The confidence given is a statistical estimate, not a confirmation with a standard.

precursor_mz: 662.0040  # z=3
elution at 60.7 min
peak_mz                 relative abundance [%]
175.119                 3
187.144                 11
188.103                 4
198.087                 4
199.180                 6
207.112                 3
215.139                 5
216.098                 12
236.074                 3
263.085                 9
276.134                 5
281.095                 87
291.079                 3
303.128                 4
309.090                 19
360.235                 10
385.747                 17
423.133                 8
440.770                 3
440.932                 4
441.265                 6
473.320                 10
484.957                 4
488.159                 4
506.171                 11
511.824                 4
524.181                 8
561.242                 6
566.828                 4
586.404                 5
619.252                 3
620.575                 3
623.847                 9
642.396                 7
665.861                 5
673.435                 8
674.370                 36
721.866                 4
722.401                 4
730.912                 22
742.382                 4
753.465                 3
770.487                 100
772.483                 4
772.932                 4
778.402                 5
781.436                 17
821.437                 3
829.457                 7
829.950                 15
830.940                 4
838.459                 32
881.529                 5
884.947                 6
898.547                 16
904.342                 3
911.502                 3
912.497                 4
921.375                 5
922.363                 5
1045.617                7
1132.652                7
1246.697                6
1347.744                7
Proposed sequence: none found
Neutral mass: 1982.990 Da

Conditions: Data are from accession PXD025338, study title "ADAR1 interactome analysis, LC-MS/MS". Sample from Homo sapiens. Experimental condition: strain: HEK-293T; material: cells. Enzyme used for proteolysis: trypsin. Fragment spectra were generated by HCD and measured on Q Exactive.